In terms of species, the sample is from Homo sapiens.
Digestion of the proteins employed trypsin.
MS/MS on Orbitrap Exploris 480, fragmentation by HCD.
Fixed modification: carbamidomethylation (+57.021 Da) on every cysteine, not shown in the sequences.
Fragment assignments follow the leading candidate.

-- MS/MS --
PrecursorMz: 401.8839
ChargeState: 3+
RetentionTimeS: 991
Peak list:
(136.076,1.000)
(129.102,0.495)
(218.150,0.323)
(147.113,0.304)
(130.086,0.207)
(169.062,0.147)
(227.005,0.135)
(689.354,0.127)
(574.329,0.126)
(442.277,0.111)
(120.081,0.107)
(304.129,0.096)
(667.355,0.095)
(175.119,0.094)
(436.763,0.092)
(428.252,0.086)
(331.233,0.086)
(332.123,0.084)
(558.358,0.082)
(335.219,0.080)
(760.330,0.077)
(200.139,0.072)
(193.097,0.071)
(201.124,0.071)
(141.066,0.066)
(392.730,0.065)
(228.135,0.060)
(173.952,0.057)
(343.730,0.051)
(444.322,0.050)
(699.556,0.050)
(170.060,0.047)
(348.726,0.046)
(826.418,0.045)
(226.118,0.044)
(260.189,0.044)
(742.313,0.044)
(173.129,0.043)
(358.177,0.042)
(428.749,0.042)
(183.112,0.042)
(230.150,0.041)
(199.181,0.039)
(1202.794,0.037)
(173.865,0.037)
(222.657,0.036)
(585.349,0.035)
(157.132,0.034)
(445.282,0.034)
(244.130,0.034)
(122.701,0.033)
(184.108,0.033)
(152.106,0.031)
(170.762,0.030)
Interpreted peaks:
y(1): 147.11
y(2): 218.15
y(3): 331.23
y(4): 444.32
y(5): 558.36
y(6)²⁺: 343.73
y(8)²⁺: 436.76
b(2): 169.06
b(3): 332.12
b(7): 760.33
y(1)-H2O: 129.10
y(1)-NH3: 130.09
y(2)-H2O: 200.14
y(2)-NH3: 201.12
y(6)-NH3²⁺: 335.22
y(7)-NH3²⁺: 392.73
y(8)-NH3²⁺: 428.25
b(7)-H2O: 742.31
a(2): 141.07
a(3): 304.13
internal-NL: 228.14
internal-DK: 244.13
imm(Y): 136.08
Ranking:
1. (pyro)-EGYADKNLIAK | likely